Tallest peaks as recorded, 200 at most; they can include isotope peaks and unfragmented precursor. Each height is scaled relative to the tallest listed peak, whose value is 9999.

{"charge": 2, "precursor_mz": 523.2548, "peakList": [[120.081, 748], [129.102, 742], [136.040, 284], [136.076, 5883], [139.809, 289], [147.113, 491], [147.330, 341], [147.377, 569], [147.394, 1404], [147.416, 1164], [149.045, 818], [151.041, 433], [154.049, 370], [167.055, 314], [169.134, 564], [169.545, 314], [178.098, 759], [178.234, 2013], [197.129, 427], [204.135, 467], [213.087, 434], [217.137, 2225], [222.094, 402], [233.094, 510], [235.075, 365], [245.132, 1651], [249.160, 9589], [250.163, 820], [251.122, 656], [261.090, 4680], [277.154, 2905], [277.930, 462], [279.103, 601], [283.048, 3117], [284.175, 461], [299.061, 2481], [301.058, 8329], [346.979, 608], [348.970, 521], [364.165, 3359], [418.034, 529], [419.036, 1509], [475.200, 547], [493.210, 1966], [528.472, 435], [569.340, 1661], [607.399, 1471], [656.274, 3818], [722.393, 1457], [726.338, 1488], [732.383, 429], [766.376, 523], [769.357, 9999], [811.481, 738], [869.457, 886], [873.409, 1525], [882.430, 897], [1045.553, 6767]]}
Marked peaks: 147.113: y1 +K, 204.135: y2 +G, 364.165: y3 +C(cam), 493.210: y4 +E, 656.274: y5 +Y, 769.357: y6 +L, 882.430: y7 +I, 277.154: b2 +YI, 129.102: y1-H2O, 475.200: y4-H2O, 249.160: a2, 136.076: imm. Y, 250.163: a2 13C
Rank 1: YILYEC(cam)GK
Confidence: 99%
Modified residues: carbamidomethylation on C6; Calculated monoisotopic mass: 1044.4950 Da; Precursor mass error: +0.0 ppm; Intensity explained: 42%; Stretches of unproven order: none

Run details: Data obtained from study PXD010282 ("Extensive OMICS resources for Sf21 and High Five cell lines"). Organisms in this study: Spodoptera frugiperda and Trichoplusia ni. Recorded for this sample: strain: High Five; material: cells; extract: tryptic peptides, high pH reversed-phase prefractionated; method: MaxQuant Andromeda peak list, HCD FTMS. Enzyme: trypsin. Peaks come from MaxQuant's processed lists, in which most multiply charged fragments are given as 1+.